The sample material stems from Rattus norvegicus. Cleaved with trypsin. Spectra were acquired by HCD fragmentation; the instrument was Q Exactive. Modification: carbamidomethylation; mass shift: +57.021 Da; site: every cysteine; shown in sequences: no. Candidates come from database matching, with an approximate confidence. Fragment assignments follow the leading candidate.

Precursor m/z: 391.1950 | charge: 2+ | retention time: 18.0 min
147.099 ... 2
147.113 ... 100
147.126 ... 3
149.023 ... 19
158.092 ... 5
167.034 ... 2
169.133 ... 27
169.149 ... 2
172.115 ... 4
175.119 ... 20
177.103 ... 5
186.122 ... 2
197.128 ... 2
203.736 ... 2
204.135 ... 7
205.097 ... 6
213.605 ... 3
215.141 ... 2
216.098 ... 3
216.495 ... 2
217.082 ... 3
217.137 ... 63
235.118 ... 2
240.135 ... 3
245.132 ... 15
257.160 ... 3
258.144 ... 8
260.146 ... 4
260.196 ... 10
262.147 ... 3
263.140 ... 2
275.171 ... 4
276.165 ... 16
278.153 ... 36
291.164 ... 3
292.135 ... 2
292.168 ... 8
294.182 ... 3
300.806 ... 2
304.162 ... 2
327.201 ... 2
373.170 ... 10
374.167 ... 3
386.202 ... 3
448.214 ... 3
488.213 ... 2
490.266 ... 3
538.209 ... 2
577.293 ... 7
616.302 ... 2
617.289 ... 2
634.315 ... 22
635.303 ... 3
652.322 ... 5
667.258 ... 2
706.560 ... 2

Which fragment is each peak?
y1 +K 147.113
y2 +Q 275.171
y4 +SQ 490.266
y5 +S 577.293
y6 +G 634.315
b2 +FG 205.097
y2-H2O 257.160
y2-NH3 258.144
y3-NH3 386.202
y6-H2O 616.302
y6-NH3 617.289
a2 177.103

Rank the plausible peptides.
  FGSSQQK, probability 99%